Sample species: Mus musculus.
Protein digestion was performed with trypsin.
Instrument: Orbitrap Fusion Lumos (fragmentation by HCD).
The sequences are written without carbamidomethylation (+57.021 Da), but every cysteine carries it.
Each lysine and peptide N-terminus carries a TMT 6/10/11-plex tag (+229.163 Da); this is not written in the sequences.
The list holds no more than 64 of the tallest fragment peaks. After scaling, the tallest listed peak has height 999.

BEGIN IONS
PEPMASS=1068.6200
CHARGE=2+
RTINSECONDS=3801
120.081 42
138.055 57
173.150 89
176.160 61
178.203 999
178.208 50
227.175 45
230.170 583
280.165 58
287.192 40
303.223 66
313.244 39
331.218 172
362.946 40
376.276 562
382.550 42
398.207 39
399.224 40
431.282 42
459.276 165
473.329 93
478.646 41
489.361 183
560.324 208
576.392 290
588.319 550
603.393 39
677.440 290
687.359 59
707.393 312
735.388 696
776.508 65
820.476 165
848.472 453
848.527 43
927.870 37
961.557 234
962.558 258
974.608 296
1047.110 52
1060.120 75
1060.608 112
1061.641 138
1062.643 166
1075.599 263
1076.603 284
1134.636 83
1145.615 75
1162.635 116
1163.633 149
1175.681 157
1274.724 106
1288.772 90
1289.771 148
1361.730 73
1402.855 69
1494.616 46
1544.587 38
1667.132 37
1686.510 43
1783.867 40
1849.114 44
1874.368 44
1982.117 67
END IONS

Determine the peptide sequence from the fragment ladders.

Since the precursor at m/z 1068.6200 has charge 2+, its neutral mass is 2135.225 Da.

Take water plus a proton (19.018) as the start and read the y series from the C-terminus:
y1 376.276: +357.258 = K(+229.16)
y2 489.361: +113.085 = L/I
y3 576.392: +87.031 = S
y4 677.440: +101.048 = T
y5 776.508: +99.068 = V
y7 974.608: +198.100 = a gap consistent with P + T
y8 1061.641: +87.033 = S
y9 1175.681: +114.040 = N
y10 1288.772: +113.091 = L/I
What is left from the last y ion to MH+: 847.46 = unidentified residues

b series, read from the N-terminus, beginning at a proton (1.007):
b1 331.218: +330.211 = T with the terminal +229.16
b2 459.276: +128.058 = Q
b3 588.319: +129.043 = E
b4 735.388: +147.069 = F
b5 848.472: +113.084 = L/I
b6 961.557: +113.085 = L/I
b7 1075.599: +114.042 = N
b8 1162.635: +87.036 = S

That gives TQEFLLNS(198.100 Da)VTSLK; these steps do not settle the rest. Any L could be I.

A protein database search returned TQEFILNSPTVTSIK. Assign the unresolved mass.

Gap 198.100 -> PT (198.100)
Peptide mass: 2135.224 Da (calculated).

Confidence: secure
Peak labels: y1 = 376.276, y2 = 489.361, y3 = 576.392, y4 = 677.440, y5 = 776.508, y7 = 974.608, y8 = 1061.641, y9 = 1175.681, y10 = 1288.772, b1 = 331.218, b2 = 459.276, b3 = 588.319, b4 = 735.388, b5 = 848.472, b6 = 961.557, b7 = 1075.599, b8 = 1162.635, b8-NH3 = 1145.615, a1 = 303.223, a2 = 431.282, a3 = 560.324, a4 = 707.393, a5 = 820.476, a8 = 1134.636, int(IL) = 227.175, int(PTVT) = 399.224, immonium F = 120.081, intact tag = 230.170, b6 M+1 = 962.558, y8 M+1 = 1062.643, b7 M+1 = 1076.603, b8 M+1 = 1163.633